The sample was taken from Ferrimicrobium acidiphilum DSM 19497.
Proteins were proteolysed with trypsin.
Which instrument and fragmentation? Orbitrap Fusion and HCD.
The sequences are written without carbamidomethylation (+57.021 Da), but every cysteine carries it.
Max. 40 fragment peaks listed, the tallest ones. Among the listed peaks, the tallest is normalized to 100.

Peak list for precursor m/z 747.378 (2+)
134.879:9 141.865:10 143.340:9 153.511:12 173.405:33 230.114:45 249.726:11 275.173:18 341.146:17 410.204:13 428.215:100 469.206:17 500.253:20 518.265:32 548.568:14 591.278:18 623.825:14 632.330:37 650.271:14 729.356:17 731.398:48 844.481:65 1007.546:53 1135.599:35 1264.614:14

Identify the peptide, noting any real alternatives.
#1 ETQQYLVEEVQK: 0.99

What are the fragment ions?
230.114 is int(TQ), 275.173 is y2, 341.146 is b3-H2O, 469.206 is b4-H2O, 623.825 is y10-NH3++, 632.330 is y5, 731.398 is y6, 844.481 is y7, 1007.546 is y8, 1135.599 is y9

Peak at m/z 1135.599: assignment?
That's y9 at m/z 1135.599, in other words the last 9 residues (QYLVEEVQK), charge 1+.

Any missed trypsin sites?
No missed cleavages.